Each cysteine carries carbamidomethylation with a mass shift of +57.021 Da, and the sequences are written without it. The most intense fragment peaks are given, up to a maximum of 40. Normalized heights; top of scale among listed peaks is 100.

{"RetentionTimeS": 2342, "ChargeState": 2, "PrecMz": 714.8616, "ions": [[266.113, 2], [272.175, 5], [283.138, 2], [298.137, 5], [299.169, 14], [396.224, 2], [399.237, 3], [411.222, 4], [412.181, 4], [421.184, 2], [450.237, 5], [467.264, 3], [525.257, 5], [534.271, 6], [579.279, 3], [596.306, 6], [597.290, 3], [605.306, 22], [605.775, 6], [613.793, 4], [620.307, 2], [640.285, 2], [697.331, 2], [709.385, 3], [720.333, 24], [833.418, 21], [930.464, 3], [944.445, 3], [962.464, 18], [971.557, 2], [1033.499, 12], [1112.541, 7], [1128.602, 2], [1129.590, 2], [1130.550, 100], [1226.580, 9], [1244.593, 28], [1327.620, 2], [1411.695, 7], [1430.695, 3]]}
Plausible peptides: {"LANPAELDALMDR": 0.99}
Modified residues: none; Theoretical neutral mass: 1427.7079 Da; Matched intensity: 86%; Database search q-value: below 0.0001; Species: Caulobacter vibrioides; Neutral mass: 1427.709 Da; Stretches of unproven order: L1-A2, M11-R13
Peak labels: internal ANP = 283.138 | internal PAE = 298.137 | b3 = 299.169 | b4 = 396.224 | internal PAEL = 411.222 | internal NPAE = 412.181 | y3 = 421.184 | b5-NH3 = 450.237 | b5 = 467.264 | y4 = 534.271 | b6-NH3 = 579.279 | b6 = 596.306 | internal PAELDA = 597.290 | y5 = 605.306 | y11-H2O^2 = 613.793 | b7 = 709.385 | y6 = 720.333 | y7 = 833.418 | y8-H2O = 944.445 | y8 = 962.464 | y9 = 1033.499 | y10-H2O = 1112.541 | y10 = 1130.550 | y11-H2O = 1226.580 | y11 = 1244.593

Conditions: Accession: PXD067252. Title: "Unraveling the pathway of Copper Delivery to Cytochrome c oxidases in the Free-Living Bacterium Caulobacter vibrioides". This one is from Caulobacter vibrioides NA1000. Peptides were produced with trypsin as the protease. Acquisition instrument: timsTOF Pro.